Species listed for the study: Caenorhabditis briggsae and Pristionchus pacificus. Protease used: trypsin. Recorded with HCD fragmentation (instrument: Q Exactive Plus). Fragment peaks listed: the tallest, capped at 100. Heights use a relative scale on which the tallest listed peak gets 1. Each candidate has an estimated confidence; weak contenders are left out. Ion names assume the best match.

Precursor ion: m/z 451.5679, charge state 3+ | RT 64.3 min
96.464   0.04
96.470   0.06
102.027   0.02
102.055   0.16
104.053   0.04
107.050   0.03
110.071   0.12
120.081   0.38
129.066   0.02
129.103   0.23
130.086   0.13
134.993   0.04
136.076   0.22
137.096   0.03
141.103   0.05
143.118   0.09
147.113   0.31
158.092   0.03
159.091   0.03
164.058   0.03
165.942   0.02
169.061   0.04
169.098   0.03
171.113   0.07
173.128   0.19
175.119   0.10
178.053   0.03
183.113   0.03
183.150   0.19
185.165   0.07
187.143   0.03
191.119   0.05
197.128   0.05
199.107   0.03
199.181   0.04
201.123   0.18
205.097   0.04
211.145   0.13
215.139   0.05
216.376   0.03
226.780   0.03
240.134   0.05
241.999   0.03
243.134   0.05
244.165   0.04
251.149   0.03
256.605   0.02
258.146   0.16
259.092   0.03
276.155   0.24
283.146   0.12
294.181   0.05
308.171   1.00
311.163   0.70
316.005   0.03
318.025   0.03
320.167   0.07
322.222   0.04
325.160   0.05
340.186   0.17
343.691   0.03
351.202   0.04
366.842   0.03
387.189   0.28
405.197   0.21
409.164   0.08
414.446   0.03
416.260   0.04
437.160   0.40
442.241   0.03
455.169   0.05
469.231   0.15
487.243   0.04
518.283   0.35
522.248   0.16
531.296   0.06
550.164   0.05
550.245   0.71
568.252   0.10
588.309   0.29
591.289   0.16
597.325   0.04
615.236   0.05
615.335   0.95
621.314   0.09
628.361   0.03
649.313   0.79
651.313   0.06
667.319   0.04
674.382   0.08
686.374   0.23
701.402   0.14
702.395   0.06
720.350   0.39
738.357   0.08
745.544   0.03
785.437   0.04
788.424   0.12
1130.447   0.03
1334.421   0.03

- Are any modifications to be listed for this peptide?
  No, none.

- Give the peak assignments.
  147.113	y1
276.155	y2
405.197	y3
518.283	y4
615.335	y5
308.171	y5 2+
686.374	y6
343.691	y6 2+
785.437	y7
455.169	b4
568.252	b5
667.319	b6
738.357	b7
129.103	y1-H2O
130.086	y1-NH3
258.146	y2-H2O
387.189	y3-H2O
597.325	y5-H2O
169.061	b2-H2O
437.160	b4-H2O
550.245	b5-H2O
649.313	b6-H2O
325.160	b6-H2O 2+
720.350	b7-H2O
102.055	a1
141.103	internal AP-CO
143.118	internal VA-CO
169.098	internal AP
171.113	internal VA
183.150	internal PL-CO
211.145	internal PL
215.139	internal LE-CO
243.134	internal LE
251.149	internal HL
259.092	internal EE
340.186	internal PLE
469.231	internal PLEE
104.053	Imm-M
110.071	Imm-H

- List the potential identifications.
  1. EGMHLVAPLEEK	secure, 99%

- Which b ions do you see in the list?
  b4, b5, b6 and b7.

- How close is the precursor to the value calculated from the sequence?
  m/z (calc) = 451.5675; error = +0.9 ppm.

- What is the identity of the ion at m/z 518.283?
  m/z 518.283 is y4: the last 4 residues (LEEK), charge 1+.